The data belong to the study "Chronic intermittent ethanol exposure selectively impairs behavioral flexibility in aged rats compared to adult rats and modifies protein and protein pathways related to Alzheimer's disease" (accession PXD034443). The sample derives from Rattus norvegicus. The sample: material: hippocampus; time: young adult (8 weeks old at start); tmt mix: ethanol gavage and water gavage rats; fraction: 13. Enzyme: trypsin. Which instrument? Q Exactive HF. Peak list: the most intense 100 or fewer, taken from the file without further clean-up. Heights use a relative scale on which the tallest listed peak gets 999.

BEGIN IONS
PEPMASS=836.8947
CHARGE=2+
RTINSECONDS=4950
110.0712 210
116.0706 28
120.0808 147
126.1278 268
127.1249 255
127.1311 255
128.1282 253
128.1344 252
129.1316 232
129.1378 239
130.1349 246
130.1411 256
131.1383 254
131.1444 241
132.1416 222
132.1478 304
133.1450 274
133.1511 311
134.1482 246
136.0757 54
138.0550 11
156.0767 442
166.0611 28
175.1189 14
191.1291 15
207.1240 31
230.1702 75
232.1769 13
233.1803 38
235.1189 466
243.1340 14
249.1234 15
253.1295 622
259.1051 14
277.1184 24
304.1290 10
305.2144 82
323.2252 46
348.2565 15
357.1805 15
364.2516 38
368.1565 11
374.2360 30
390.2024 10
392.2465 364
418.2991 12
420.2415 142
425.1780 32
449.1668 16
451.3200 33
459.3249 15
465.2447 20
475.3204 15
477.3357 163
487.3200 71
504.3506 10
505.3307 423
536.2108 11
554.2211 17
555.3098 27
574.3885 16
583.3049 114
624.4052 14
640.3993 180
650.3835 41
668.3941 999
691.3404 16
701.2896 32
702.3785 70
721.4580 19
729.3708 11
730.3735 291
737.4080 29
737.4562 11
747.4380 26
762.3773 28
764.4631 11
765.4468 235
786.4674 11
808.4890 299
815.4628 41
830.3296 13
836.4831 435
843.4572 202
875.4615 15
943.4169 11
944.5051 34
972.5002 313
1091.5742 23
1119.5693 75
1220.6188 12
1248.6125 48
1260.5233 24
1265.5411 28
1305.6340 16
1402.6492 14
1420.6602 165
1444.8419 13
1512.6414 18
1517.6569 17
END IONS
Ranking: {"[TMTpro]-DYFLEFEGDPH": "99%"}
Modifications: a TMTpro tag on the N-terminus
Precursor error: +0.4 ppm
Explained intensity: 69%
Cleavages seen: 10 of 10
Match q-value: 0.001
Specificity: one end was not made by the enzyme
Residues the ladder does not order: none
Annotation:
253.1295 y2+
235.1189 y2-H2O+
156.0767 y1+
392.2465 a1+
972.5002 b5+
133.1511 reporter ion
132.1478 reporter ion
730.3735 b3+
133.1450 reporter ion
126.1278 reporter ion
130.1411 reporter ion
127.1249 reporter ion
127.1311 reporter ion
131.1383 reporter ion
128.1282 reporter ion
128.1344 reporter ion
130.1349 reporter ion
134.1482 reporter ion
131.1444 reporter ion
129.1378 reporter ion
129.1316 reporter ion
132.1416 reporter ion
110.0712 imm(H)
843.4572 b4+
1420.6602 b9+
120.0808 imm(F)
420.2415 b1+
583.3049 b2+
305.2144 intact tag
1119.5693 b6+
702.3785 a3+
136.0757 imm(Y)
1248.6125 b7+
815.4628 a4+
944.5051 a5+
701.2896 y6+
425.1780 y4+
555.3098 a2+
277.1184 int. EF
1091.5742 a6+
554.2211 y5+
1305.6340 b8+
449.1668 int. FEGD
249.1234 int. EF-CO
1402.6492 b9-H2O+
243.1340 int. LE
830.3296 y7+
1220.6188 a7+
943.4169 y8+
368.1565 y3+
536.2108 y5-H2O+
390.2024 int. FLE